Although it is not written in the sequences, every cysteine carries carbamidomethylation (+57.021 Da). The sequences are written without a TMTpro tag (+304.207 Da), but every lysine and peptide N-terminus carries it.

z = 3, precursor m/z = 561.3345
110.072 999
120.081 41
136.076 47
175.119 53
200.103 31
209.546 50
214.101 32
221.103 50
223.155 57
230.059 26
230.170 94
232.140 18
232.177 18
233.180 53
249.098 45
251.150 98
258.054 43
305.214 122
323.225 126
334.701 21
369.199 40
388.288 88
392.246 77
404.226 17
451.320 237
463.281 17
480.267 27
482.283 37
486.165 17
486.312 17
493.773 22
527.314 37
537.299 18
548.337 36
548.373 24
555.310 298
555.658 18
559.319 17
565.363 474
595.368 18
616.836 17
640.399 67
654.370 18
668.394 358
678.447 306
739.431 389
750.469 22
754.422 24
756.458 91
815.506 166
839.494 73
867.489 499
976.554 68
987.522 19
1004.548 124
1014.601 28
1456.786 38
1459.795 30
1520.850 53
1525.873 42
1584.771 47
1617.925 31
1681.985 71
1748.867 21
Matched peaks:
y_1 +K	451.320
y_2 +N	565.363
y_3 +L	678.447
y_4 +H	815.506
y_6 +AQ	1014.601
b_1 +S	392.246
b_2 +Y	555.310
b_3 +I	668.394
b_4 +A	739.431
b_5 +Q	867.489
b_6 +H	1004.548
b_7^2 +L	559.319
y_2-NH3	548.337
b_2-H2O	537.299
b_6-NH3	987.522
b_6-H2O^2	493.773
a_2	527.314
a_3	640.399
a_5	839.494
a_6	976.554
parent-NH3^3	555.658
parent	1681.985
int(AQ)	200.103
int(HL-CO)	223.155
int(HL)	251.150
imm. H	110.072
imm. Y	136.076
tag ion	305.214
Peptide matches:
1. SYIAQHLNK [99%]
Elemental formula: C64[13C]14H126N16[15N]4O20; Calculated mass: 1680.9808 Da; Precursor error: +0.5 ppm; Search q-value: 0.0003; Organism: Python bivittatus; Order not shown by the fragments: none

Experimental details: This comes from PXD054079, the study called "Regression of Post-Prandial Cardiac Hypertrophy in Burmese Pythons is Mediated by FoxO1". Species of origin: Python bivittatus. Sample details: material: heart ventricle tissue; mixed: pooled feeding timepoints (TMT multiplex). The peptides result from digestion with trypsin. The instrument used was Q Exactive HF-X. These are deconvoluted peaks, so an ion of higher charge, the precursor included, can appear at its 1+ m/z.